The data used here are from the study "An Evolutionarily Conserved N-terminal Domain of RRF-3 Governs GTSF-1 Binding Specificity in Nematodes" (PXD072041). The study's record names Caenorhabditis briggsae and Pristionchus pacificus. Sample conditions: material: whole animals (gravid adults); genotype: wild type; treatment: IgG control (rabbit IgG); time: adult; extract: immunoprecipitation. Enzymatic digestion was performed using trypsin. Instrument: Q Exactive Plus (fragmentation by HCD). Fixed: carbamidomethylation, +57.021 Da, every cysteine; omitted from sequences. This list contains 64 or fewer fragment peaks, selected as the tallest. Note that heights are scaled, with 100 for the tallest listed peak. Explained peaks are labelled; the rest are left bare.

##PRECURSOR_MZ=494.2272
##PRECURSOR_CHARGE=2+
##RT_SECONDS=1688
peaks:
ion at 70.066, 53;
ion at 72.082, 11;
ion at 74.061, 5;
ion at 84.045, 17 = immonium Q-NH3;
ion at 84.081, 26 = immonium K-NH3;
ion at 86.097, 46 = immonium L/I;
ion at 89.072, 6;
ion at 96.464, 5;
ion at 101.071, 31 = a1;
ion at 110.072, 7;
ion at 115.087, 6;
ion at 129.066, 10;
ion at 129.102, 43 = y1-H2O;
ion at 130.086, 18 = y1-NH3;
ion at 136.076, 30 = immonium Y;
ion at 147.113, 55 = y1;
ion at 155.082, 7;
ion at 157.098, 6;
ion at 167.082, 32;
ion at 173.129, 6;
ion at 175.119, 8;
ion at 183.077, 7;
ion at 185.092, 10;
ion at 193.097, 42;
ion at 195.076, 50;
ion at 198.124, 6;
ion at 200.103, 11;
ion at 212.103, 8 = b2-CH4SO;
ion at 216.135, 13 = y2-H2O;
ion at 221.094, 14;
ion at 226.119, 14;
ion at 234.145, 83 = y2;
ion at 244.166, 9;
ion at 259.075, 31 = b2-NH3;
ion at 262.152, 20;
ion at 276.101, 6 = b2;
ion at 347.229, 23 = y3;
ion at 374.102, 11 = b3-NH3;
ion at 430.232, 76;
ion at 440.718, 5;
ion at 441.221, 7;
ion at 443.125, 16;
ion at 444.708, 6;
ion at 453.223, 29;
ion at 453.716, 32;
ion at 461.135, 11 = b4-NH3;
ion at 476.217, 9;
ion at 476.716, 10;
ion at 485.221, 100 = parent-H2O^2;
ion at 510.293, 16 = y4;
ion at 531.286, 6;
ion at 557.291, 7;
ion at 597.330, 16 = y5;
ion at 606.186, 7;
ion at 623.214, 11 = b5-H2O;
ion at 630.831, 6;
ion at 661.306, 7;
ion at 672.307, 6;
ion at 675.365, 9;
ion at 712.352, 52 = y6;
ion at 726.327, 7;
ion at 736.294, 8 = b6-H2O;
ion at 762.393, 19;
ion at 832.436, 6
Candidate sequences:
#1 QM(ox)DSYLSK [almost certain]
PTMs: oxidation on M2
Chemical formula: C41H66N10O16S
Error: +2.0 ppm
Explained intensity: 52%
Backbone bonds with an ion: 6 of 7
From protein: Nkb-3 (WBGene00089618, A0A2A6BG96)
Position in protein: 129-136
Taxon: Pristionchus pacificus
Neutral mass: 986.440 Da
Order not shown by the fragments: Q1-M2